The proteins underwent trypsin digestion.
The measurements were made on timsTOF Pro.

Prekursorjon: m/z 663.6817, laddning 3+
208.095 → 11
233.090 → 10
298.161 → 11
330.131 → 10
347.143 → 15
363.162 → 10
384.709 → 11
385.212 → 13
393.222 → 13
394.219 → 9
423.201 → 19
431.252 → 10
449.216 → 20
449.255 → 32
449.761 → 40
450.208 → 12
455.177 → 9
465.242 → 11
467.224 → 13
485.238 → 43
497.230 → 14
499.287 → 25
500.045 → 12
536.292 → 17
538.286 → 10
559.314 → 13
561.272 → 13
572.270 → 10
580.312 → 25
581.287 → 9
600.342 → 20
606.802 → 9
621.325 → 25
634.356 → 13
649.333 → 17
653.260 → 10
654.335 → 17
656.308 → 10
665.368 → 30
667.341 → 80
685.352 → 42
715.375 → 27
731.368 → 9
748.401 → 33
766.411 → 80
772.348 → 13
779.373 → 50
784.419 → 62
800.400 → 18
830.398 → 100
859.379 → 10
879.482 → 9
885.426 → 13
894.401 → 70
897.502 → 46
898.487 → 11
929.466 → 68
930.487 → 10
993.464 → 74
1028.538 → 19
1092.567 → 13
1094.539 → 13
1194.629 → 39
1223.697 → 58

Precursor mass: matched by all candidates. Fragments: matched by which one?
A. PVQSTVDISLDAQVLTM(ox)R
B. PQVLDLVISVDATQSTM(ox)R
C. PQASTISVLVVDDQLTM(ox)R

Candidate C. Totals of matched b and y ions: 2 for A, 1 for B and 10 for C.

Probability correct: 0.99
Ion assignments:
m/z 330.131: VDD internal
m/z 423.201: y3
m/z 467.224: b5-18
m/z 485.238: b5
m/z 497.230: y8^2
m/z 536.292: y4
m/z 580.312: b6-18
m/z 581.287: b6-17
m/z 600.342: y5-64
m/z 667.341: b7-18
m/z 685.352: b7
m/z 715.375: y6-64
m/z 766.411: b8-18
m/z 779.373: y6
m/z 784.419: b8
m/z 830.398: y7-64
m/z 879.482: b9-18
m/z 894.401: y7
m/z 897.502: b9
m/z 929.466: y8-64
m/z 993.464: y8
m/z 1028.538: y9-64